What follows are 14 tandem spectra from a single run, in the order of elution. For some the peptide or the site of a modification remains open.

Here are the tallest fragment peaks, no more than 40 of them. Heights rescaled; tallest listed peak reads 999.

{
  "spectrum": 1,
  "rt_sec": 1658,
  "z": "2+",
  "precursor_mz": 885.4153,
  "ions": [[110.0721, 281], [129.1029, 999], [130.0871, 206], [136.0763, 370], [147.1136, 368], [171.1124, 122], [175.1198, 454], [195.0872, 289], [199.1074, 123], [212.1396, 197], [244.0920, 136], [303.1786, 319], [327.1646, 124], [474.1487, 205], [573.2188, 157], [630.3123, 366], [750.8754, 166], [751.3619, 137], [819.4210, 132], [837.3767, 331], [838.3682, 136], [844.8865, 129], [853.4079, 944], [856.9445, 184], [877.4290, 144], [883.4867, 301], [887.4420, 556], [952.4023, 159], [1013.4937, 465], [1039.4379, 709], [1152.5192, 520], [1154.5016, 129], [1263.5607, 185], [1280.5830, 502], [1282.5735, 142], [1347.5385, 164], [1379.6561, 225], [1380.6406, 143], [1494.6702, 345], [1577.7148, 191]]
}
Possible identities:
* TPEDGSGLPNTAPEAGEK, probable, 90%
Elemental formula: C73H116N20O31; Bonds covered: 5 of 17; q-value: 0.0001
Peak assignments: {"y1-H2O": 129.1029, "y10": 1013.4937, "y1": 147.1136, "y6": 630.3123, "b16": 1494.6702, "y1-NH3": 130.0871, "b2": 199.1074, "a2": 171.1124}

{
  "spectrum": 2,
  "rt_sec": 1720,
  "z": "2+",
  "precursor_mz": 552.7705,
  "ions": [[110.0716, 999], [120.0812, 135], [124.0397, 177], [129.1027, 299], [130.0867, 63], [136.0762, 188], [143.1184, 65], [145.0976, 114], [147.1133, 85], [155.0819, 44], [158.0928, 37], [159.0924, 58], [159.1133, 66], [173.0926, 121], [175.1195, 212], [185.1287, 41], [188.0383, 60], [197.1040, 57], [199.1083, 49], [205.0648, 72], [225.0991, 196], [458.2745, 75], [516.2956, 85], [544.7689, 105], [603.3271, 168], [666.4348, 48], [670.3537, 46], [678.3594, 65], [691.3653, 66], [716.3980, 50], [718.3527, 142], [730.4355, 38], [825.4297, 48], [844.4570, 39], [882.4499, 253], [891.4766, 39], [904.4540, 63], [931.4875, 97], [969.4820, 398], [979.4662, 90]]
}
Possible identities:
* EASVDSPPFR, secure, 99%
Elemental formula: C48H73N13O17; Bonds covered: 5 of 9; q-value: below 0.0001
Peak assignments: {"y1": 175.1195, "y5": 603.3271, "y6": 718.3527, "imm(F)": 120.0812, "a2": 173.0926, "y4": 516.2956, "y8": 904.4540, "y1-NH3": 158.0928}

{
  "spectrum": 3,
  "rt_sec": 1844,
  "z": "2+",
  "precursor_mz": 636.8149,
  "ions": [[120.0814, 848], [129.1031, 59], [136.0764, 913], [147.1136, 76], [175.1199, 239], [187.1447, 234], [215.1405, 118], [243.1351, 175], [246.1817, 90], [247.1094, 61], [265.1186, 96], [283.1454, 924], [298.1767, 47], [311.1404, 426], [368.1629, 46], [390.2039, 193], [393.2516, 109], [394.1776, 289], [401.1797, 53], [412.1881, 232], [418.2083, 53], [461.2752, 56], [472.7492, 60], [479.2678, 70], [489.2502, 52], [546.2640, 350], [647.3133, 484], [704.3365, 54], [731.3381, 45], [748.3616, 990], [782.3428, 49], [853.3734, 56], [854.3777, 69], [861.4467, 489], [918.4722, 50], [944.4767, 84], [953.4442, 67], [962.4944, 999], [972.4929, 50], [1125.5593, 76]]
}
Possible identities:
* FYTLTTGANER, secure, 99%
Elemental formula: C56H85N15O19; Bonds covered: 8 of 10; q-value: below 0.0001
Peak assignments: {"y9": 962.4944, "y7": 748.3616, "a2": 283.1454, "imm(Y)": 136.0764, "imm(F)": 120.0814, "y8": 861.4467, "y6": 647.3133, "b2": 311.1404, "y5": 546.2640, "b3-H2O": 394.1776, "y1": 175.1199, "int(TL-CO)": 187.1447, "b3": 412.1881, "int(TL)": 215.1405, "int(YT)": 265.1186, "y9-H2O": 944.4767, "y10": 1125.5593, "int(YT-H2O)": 247.1094, "y9-H2O++": 472.7492, "y3": 418.2083, "y3-NH3": 401.1797, "y7-NH3": 731.3381}

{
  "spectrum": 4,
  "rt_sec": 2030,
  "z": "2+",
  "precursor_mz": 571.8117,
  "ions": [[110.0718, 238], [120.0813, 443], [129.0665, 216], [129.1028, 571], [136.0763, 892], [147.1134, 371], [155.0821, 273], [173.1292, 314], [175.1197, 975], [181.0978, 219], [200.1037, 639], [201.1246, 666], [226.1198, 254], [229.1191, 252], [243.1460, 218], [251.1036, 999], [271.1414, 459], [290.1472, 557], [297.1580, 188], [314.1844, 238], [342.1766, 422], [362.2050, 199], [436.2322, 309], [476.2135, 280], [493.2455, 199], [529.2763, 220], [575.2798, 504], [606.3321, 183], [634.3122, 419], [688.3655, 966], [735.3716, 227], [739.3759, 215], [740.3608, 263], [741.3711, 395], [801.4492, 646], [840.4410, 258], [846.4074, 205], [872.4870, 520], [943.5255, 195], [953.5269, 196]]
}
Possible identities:
* AGAAAILVADDR, secure, 99%
Elemental formula: C48H83N15O17; Bonds covered: 9 of 11; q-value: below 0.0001
Peak assignments: {"y1": 175.1197, "y6": 688.3655, "y7": 801.4492, "b3": 200.1037, "y2": 290.1472, "y8": 872.4870, "y5": 575.2798, "b4": 271.1414, "b5": 342.1766, "y4": 476.2135, "a5": 314.1844, "a4": 243.1460, "b2": 129.0665, "y9": 943.5255}
Likely co-fragmented peptide: DYQELMNTK/2 at m/z 571.26, with y1 147.1134, y3 362.2050, y4 493.2455, y5 606.3321, y6 735.3716

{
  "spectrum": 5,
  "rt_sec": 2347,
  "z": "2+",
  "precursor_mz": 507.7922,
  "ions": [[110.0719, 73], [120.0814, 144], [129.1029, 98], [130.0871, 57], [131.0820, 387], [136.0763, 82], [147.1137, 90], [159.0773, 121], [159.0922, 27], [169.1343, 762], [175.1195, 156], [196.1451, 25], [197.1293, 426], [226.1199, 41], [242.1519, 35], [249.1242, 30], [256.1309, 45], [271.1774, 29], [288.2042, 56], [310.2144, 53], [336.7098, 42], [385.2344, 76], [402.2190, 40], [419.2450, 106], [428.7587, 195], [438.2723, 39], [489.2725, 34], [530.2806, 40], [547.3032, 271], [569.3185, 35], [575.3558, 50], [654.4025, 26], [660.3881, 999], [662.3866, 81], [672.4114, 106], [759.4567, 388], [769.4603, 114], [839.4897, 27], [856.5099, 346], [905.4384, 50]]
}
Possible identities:
* SAPVLQMIR, secure, 99%
Elemental formula: C44H79N13O12S; Bonds covered: 7 of 8; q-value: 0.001
Peak assignments: {"y5": 660.3881, "int(PV-CO)": 169.1343, "int(PV)": 197.1293, "y6": 759.4567, "a2": 131.0820, "y7": 856.5099, "y4": 547.3032, "y7++": 428.7587, "y1": 175.1195, "b2": 159.0773, "y3": 419.2450, "y2": 288.2042, "int(PVL)": 310.2144, "b3": 256.1309, "y4-NH3": 530.2806, "y3-NH3": 402.2190, "int(PVLQ)": 438.2723, "int(LQ)": 242.1519, "y2-NH3": 271.1774, "y7-NH3": 839.4897}

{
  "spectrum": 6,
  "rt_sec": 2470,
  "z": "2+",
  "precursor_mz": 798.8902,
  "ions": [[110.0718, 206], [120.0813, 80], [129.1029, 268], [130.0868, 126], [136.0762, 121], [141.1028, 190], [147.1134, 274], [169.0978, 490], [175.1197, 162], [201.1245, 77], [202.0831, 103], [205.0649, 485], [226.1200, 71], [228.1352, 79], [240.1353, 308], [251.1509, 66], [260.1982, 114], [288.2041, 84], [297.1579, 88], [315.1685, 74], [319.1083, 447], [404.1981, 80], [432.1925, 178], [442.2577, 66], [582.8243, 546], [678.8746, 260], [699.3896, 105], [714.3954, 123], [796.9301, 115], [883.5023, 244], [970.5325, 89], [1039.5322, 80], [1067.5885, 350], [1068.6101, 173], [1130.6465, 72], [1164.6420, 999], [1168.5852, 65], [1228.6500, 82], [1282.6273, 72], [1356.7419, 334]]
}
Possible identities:
* NSLNEAESEVTYLK, probable, 90%
Elemental formula: C68H109N17O27; Bonds covered: 6 of 13; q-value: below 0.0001
Peak assignments: {"y1": 147.1134, "y1-H2O": 129.1029, "y1-NH3": 130.0868, "imm(Y)": 136.0762, "y2": 260.1982, "b2": 202.0831, "b3-H2O": 297.1579, "y9": 1039.5322, "b3": 315.1685, "y11": 1282.6273, "y10": 1168.5852}

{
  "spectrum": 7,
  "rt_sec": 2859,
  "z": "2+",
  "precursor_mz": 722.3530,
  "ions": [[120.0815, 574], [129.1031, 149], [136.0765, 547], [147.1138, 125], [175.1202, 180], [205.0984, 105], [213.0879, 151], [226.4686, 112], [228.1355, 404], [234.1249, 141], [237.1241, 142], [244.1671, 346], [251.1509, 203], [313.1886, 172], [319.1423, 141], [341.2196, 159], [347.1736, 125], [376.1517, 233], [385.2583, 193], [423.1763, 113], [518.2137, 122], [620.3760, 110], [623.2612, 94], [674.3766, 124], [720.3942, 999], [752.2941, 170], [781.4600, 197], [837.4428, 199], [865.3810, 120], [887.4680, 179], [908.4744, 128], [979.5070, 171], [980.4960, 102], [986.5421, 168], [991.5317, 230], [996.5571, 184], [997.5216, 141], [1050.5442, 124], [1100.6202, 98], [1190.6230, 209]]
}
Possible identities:
* ETYAAAYGEDLLK, secure, 99%
Elemental formula: C65H98N14O23; Bonds covered: 6 of 12; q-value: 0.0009
Peak assignments: {"imm(Y)": 136.0765, "b3-H2O": 376.1517, "y7": 837.4428, "y9": 979.5070, "b2-H2O": 213.0879, "y1-H2O": 129.1031, "y8": 908.4744, "y1": 147.1138, "y10": 1050.5442, "y6": 674.3766}

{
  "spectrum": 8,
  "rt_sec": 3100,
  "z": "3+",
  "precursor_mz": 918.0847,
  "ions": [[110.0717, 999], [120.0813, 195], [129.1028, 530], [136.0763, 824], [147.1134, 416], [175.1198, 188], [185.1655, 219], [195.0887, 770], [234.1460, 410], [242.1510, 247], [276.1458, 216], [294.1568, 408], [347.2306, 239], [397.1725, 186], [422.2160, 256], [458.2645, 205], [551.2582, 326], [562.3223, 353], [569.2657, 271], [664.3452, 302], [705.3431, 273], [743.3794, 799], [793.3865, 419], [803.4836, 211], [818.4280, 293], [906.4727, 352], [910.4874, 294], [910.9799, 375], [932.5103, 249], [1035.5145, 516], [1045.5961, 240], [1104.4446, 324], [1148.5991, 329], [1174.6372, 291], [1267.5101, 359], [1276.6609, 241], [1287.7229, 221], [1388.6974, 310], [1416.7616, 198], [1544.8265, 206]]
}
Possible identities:
* EHMGFSNVSDYPPSDTAVLSEDNLK, probable, 90%
Elemental formula: C118H178N30O44S; Bonds covered: 6 of 24; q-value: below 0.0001
Peak assignments: {"imm(H)": 110.0717, "imm(Y)": 136.0763, "y14++": 743.3794, "y1-H2O": 129.1028, "y1": 147.1134, "b11": 1267.5101, "b10": 1104.4446, "y13": 1388.6974, "y7": 818.4280, "y6": 705.3431, "imm(F)": 120.0813, "int(PPSD)": 397.1725}

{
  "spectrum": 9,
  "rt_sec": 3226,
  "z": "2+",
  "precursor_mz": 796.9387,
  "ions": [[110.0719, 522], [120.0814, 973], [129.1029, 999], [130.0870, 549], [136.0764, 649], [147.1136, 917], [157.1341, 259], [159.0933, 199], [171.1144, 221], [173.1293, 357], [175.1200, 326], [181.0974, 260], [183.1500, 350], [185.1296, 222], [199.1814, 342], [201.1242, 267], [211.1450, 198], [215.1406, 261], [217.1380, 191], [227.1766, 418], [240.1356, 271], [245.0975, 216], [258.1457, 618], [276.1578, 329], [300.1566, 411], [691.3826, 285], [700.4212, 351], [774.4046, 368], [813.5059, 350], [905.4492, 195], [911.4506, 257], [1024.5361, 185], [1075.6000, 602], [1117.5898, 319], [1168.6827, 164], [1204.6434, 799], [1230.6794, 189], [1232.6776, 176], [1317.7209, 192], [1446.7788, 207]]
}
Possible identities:
* RPYAVILFDEIEK, secure, 99%
Elemental formula: C75H117N17O21; Bonds covered: 6 of 12; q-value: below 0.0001
Peak assignments: {"y1-H2O": 129.1029, "imm(F)": 120.0814, "y1": 147.1136, "b10": 1204.6434, "imm(Y)": 136.0764, "y2-H2O": 258.1457, "b9": 1075.6000, "y1-NH3": 130.0870, "int(IL)": 227.1766, "b6": 700.4212, "b7": 813.5059, "int(IL-CO)": 199.1814, "y2": 276.1578, "int(AV)": 171.1144, "b12": 1446.7788, "b11": 1317.7209}

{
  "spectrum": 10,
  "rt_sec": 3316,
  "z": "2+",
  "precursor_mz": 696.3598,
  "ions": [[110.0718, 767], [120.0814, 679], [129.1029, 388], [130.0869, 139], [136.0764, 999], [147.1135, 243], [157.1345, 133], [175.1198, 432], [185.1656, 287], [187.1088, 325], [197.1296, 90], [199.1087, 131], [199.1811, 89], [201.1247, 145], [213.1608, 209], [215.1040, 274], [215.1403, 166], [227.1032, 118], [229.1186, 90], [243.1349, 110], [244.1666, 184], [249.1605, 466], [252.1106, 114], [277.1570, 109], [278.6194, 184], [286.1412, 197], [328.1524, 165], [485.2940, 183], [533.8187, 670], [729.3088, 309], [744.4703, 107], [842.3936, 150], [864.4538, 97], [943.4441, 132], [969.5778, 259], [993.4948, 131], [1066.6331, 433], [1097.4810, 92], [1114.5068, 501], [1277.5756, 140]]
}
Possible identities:
* DVALEEMTLATAK, probable, 90%
Elemental formula: C59H102N14O22S; Bonds covered: 5 of 12; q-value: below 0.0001
Peak assignments: {"y1-H2O": 129.1029, "a2": 187.1088, "b2": 215.1040, "y1": 147.1135, "b3": 286.1412, "y2-NH3": 201.1247, "y1-NH3": 130.0869, "y9": 993.4948, "y8": 864.4538}

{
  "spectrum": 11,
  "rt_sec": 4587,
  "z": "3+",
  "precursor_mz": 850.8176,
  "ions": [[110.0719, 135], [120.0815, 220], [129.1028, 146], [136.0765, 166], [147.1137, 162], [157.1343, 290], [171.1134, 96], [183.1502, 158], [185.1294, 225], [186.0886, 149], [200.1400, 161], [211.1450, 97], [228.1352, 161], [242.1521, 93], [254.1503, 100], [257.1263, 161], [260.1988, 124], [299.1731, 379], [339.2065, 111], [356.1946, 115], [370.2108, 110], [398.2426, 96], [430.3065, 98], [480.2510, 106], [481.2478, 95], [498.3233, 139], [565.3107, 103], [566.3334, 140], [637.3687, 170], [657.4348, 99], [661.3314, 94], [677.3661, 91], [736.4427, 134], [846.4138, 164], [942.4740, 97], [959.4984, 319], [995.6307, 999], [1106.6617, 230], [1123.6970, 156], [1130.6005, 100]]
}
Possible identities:
* AINYQAANIVAANIQPLQNLAVLK, probable, 90%
Elemental formula: C115H192N32O33; Bonds covered: 11 of 23; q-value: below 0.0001
Peak assignments: {"y9": 995.6307, "b3": 299.1731, "b9": 959.4984, "a2": 157.1343, "y10-NH3": 1106.6617, "b2": 185.1294, "int(PLQNLA)": 637.3687, "imm(Y)": 136.0765, "b8": 846.4138, "y1": 147.1137, "int(IN-CO)": 200.1400, "int(AAN)": 257.1263, "int(IN)": 228.1352, "int(PL-CO)": 183.1502, "y10": 1123.6970, "int(AN)": 186.0886, "y1-H2O": 129.1028, "int(PLQNL)": 566.3334, "y9++": 498.3233, "y2": 260.1988, "int(NIQ)": 356.1946, "int(IQP)": 339.2065, "int(AANI)": 370.2108, "y6": 657.4348, "y4": 430.3065, "b9-NH3": 942.4740, "int(PL)": 211.1450, "int(VA)": 171.1134, "int(ANIV)": 398.2426, "b6": 661.3314, "int(IQ)": 242.1521}

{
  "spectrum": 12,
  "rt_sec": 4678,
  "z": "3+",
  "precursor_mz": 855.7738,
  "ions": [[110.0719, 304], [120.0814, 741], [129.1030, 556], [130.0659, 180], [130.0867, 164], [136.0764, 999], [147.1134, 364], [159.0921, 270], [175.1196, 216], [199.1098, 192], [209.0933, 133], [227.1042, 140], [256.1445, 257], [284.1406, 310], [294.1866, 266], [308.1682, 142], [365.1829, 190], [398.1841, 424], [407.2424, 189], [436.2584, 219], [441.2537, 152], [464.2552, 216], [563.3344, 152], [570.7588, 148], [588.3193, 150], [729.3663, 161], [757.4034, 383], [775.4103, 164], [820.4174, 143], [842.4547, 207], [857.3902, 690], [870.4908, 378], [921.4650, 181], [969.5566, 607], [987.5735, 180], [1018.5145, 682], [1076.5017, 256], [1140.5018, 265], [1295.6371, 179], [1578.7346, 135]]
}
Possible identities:
* EPVGVVGHIVPWNYPTTMFFFK, secure, 99%
Elemental formula: C126H177N27O29S; Bonds covered: 11 of 21; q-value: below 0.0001
Peak assignments: {"imm(Y)": 136.0764, "imm(F)": 120.0814, "y8": 1018.5145, "b10-H2O": 969.5566, "y1-H2O": 129.1030, "int(PWN)": 398.1841, "b8-H2O": 757.4034, "b9-H2O": 870.4908, "y1": 147.1134, "int(PW)": 284.1406, "imm(H)": 110.0719, "imm(W)": 159.0921, "y2": 294.1866, "int(PW-CO)": 256.1445, "b5-H2O": 464.2552, "a2": 199.1098, "b4-H2O": 365.1829, "int(VGHI)": 407.2424, "y7": 921.4650, "b10": 987.5735, "y10": 1295.6371, "b8": 775.4103, "y1-NH3": 130.0867, "y3": 441.2537, "b6-H2O": 563.3344, "y4": 588.3193, "y6": 820.4174, "b3-H2O": 308.1682, "b2": 227.1042, "y12": 1578.7346, "b2-H2O": 209.0933}

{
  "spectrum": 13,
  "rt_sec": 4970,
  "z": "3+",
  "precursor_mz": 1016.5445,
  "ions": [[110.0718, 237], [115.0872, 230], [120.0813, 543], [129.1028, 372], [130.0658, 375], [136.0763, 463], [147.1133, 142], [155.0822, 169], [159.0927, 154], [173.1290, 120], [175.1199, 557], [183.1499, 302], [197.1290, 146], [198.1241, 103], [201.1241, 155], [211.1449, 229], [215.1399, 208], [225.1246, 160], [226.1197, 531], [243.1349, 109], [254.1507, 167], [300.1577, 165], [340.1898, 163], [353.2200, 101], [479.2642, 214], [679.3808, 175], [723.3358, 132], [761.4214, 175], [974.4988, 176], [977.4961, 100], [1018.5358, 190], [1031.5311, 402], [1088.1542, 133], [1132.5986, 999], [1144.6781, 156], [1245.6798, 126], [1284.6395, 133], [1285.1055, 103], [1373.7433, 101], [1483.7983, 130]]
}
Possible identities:
* EDVRDVFISLTAGSLAQLPSGSTVGTASLR, uncertain, 60%
* something unlisted, uncertain, 40%
Peak assignments: {"y12": 1132.5986, "y1": 175.1199, "imm(F)": 120.0813, "b8": 974.4988, "y13": 1245.6798, "y14": 1373.7433}

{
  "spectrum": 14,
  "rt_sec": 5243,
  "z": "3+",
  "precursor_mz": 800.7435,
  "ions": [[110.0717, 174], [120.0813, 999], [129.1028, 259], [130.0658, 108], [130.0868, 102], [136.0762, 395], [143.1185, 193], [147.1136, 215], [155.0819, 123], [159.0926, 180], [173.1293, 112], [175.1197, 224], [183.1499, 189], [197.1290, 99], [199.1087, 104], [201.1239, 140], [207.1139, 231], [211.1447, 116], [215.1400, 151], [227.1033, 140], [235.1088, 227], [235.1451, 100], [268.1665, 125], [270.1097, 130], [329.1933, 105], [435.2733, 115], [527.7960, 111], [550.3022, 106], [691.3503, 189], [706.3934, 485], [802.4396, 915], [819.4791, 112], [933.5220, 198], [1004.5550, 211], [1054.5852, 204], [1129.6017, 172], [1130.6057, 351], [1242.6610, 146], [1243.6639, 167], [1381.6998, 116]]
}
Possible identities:
* SFFPYMQGPDLLANLGVDIFR, probable, 90%
Elemental formula: C113H166N26O30S; Bonds covered: 8 of 20; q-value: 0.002
Peak assignments: {"imm(F)": 120.0813, "y6": 706.3934, "imm(Y)": 136.0762, "a2": 207.1139, "b2": 235.1088, "y1": 175.1197, "y9": 1004.5550, "y8": 933.5220, "int(GPD)": 270.1097, "int(GP)": 155.0819, "y3": 435.2733, "y7": 819.4791, "y4": 550.3022}

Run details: Proteins were digested with trypsin. The spectra were recorded with HCD fragmentation.